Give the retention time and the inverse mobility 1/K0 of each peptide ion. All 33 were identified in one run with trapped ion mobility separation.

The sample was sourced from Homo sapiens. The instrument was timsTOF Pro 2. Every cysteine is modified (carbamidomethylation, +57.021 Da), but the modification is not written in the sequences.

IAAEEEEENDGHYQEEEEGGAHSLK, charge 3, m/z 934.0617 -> 1/K0 1.133, RT 39.7 min
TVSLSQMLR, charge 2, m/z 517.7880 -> 1/K0 0.880, RT 63.9 min
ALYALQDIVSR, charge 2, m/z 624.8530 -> 1/K0 0.957, RT 73.9 min
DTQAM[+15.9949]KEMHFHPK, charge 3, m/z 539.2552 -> 1/K0 0.823, RT 28.6 min
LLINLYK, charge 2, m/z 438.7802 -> 1/K0 0.798, RT 66.8 min
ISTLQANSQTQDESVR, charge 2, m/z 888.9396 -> 1/K0 1.096, RT 40.9 min
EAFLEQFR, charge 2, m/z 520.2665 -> 1/K0 0.886, RT 64.4 min
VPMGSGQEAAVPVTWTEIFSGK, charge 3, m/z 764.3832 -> 1/K0 1.045, RT 94.7 min
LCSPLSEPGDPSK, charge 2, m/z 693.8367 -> 1/K0 1.008, RT 50.7 min
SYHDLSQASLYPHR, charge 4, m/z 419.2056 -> 1/K0 0.787, RT 45.1 min
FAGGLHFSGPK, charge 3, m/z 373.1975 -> 1/K0 0.800, RT 48.4 min
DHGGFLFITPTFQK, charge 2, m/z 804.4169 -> 1/K0 1.053, RT 81.8 min
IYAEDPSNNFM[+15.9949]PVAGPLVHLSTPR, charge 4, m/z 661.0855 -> 1/K0 0.978, RT 78.0 min
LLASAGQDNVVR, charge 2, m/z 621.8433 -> 1/K0 0.945, RT 44.8 min
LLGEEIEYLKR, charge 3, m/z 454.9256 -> 1/K0 0.785, RT 62.3 min
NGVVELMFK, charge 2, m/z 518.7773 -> 1/K0 0.858, RT 70.8 min
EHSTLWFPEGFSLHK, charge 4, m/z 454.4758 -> 1/K0 0.797, RT 74.4 min
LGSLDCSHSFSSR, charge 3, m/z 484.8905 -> 1/K0 0.838, RT 40.8 min
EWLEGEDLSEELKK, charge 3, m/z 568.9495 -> 1/K0 0.887, RT 67.1 min
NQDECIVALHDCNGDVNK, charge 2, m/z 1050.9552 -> 1/K0 1.184, RT 47.3 min
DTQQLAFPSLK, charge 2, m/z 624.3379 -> 1/K0 0.968, RT 70.1 min
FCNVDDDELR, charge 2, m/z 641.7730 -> 1/K0 0.971, RT 48.0 min
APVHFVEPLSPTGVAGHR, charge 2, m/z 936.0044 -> 1/K0 1.165, RT 57.4 min
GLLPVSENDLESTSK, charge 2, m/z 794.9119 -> 1/K0 1.058, RT 67.4 min
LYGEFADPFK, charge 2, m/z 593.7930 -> 1/K0 0.915, RT 73.2 min
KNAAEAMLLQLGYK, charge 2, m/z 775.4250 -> 1/K0 1.059, RT 72.2 min
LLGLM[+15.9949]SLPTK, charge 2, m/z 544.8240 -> 1/K0 0.903, RT 67.3 min
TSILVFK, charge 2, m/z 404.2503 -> 1/K0 0.764, RT 61.4 min
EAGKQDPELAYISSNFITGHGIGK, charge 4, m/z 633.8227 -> 1/K0 0.940, RT 75.8 min
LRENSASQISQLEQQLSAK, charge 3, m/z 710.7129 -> 1/K0 0.917, RT 64.3 min
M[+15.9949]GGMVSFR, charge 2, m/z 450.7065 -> 1/K0 0.807, RT 44.1 min
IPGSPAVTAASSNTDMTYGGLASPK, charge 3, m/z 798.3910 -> 1/K0 1.038, RT 67.4 min
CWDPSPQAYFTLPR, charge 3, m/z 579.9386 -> 1/K0 0.908, RT 82.7 min